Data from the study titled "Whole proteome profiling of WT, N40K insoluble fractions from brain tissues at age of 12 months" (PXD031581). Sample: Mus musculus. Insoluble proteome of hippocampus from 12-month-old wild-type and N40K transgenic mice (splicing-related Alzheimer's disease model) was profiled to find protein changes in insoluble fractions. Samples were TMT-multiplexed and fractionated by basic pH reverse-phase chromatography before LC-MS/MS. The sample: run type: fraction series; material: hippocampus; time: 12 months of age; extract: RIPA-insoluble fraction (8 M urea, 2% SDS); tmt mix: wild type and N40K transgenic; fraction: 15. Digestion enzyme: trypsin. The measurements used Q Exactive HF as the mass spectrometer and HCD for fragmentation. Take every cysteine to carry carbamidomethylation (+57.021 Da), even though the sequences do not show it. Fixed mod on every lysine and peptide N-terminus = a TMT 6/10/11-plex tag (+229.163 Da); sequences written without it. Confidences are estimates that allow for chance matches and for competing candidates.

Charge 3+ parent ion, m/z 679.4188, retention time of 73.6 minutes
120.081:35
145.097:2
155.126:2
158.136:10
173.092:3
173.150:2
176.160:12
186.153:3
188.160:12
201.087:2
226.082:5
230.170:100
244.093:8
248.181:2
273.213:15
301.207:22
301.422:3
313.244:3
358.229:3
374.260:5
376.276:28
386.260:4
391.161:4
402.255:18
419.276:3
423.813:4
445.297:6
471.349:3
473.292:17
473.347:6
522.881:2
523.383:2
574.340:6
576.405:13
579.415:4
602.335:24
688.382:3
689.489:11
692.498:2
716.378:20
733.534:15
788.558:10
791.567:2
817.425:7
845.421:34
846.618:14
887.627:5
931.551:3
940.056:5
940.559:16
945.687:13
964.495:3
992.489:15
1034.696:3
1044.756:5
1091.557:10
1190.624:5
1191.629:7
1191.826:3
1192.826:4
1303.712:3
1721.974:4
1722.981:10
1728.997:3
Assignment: ATAENEFVVLKK
Probability: 0.98
PTMs: only the fixed ones; Calculated mass: 2035.2286 Da; Mass error: +2.9 ppm; Backbone bonds with an ion: 11 of 11; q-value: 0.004; Protein's organism: Mus musculus; Order not shown by the fragments: none
Annotated peaks: 120.081 imm. F, 145.097 internal TA-28, 173.092 internal TA, 201.087 internal AE, 226.082 internal EN-18, 230.170 cleaved tag, 244.093 internal EN, 273.213 a1, 301.207 b1, 374.260 a2, 376.276 y1, 391.161 internal NEF, 402.255 b2, 423.813 y3(2+), 445.297 a3, 471.349 internal LK, 473.292 b3, 473.347 y4(2+), 522.881 y5(2+), 523.383 y5(2+) 13C, 574.340 a4, 602.335 b4, 688.382 a5, 716.378 b5, 733.534 y2, 817.425 a6, 845.421 b6, 846.618 y3, 945.687 y4, 964.495 a7, 992.489 b7, 1044.756 y5, 1091.557 b8, 1190.624 b9, 1191.629 b9 13C, 1191.826 y6, 1192.826 y6 13C, 1303.712 b10